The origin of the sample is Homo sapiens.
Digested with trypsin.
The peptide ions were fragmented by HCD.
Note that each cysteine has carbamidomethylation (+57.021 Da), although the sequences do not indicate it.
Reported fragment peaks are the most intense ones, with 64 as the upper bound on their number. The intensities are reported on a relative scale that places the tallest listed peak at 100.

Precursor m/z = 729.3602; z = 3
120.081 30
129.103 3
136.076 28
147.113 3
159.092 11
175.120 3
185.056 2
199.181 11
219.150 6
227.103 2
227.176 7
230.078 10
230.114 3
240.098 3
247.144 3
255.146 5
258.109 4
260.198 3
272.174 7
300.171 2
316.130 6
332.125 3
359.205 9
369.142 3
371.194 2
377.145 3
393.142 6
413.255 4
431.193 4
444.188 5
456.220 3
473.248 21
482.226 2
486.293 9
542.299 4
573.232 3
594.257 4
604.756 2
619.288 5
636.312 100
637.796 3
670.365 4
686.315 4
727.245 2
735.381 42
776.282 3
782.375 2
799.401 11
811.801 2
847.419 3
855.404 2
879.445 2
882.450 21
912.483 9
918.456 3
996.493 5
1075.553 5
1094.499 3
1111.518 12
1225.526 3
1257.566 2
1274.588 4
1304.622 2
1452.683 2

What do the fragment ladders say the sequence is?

The 3+ precursor ion, m/z 729.3602, has neutral mass 2185.059 Da.

The y-ion series, read from the C-terminus, with a start of 19.018 (water plus a proton):
y1 175.120: +156.102 = R
y2 272.174: +97.054 = P
y3 359.205: +87.031 = S
y4 473.248: +114.043 = N
y5 636.312: +163.064 = Y
y6 735.381: +99.069 = V
y7 882.450: +147.069 = F
y8 996.493: +114.043 = N
y9 1111.518: +115.025 = tentatively D
y10 1274.588: +163.070 = Y
Remaining mass between the last y ion and MH+: 911.48 = an unassigned stretch

b ions read from the N-terminal end; the starting point is a proton (1.007):
b2 227.176: +226.169 = tentatively L/I + L/I
b3 413.255: +186.079 = W
b4 542.299: +129.044 = E
b5 670.365: +128.066 = Q
b6 799.401: +129.036 = E
b7 912.483: +113.082 = L/I
b8 1075.553: +163.070 = Y
b10 1304.622: +229.069 = a gap (could be D + N, in either order)

The steps fix <226.169>WEQELY<115.025>NFVYNSPR, where a mass stands for residues that they leave open. I and L are not distinguished.

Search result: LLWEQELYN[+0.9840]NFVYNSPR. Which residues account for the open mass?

Gap 226.169 -> LL (226.168)
Gap 115.025 -> N[+0.9840] (115.027)
Peptide mass: 2185.048 Da (calculated).

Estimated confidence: strong, 95%
Peaks accounted for: 120.081 = F immonium, 136.076 = Y immonium, 159.092 = W immonium, 175.120 = y(1)+, 199.181 = a(2)+, 219.150 = internal-FV-CO, 227.176 = b(2)+, 230.078 = internal-N[+0.9840]N, 230.114 = internal-EQ-CO, 240.098 = internal-EQ-H2O, 247.144 = internal-FV, 255.146 = y(2)-NH3+, 258.109 = internal-EQ, 272.174 = y(2)+, 300.171 = internal-LW, 316.130 = internal-WE, 359.205 = y(3)+, 371.194 = internal-QEL, 377.145 = internal-N[+0.9840]NF, 393.142 = internal-YN[+0.9840]N, 413.255 = b(3)+, 444.188 = internal-WEQ, 456.220 = y(4)-NH3+, 473.248 = y(4)+, 542.299 = b(4)+, 573.232 = internal-WEQE, 619.288 = y(5)-NH3+, 636.312 = y(5)+, 637.796 = y(10)++, 670.365 = b(5)+, 735.381 = y(6)+, 782.375 = b(6)-NH3+, 799.401 = b(6)+, 882.450 = y(7)+, 912.483 = b(7)+, 996.493 = y(8)+, 1075.553 = b(8)+, 1094.499 = y(9)-NH3+, 1111.518 = y(9)+, 1257.566 = y(10)-NH3+, 1274.588 = y(10)+, 1304.622 = b(10)+